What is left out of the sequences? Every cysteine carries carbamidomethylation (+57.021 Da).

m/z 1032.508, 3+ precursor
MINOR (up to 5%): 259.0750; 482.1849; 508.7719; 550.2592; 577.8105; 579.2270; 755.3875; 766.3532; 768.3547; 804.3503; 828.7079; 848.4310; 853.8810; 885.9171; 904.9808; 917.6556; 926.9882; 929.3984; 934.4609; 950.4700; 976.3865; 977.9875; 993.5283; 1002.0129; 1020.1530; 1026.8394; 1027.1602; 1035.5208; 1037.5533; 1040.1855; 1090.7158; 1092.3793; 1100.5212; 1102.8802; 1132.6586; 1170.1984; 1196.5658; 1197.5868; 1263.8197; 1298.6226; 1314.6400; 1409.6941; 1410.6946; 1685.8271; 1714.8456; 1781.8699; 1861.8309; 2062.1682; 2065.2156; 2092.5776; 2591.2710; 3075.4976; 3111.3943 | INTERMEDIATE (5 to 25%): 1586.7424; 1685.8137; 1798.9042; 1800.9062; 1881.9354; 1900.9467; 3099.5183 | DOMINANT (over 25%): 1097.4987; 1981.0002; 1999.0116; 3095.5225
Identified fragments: none
Hits: not identified
Measured neutral mass: 3094.502 Da

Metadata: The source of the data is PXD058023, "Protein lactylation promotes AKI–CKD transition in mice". The sample was sourced from Mus musculus. Sample details: material: kidney. Peptides were generated by digestion with trypsin. Acquisition instrument: timsTOF Pro. Fragment peaks have been charge-reduced to 1+ wherever their charge could be determined.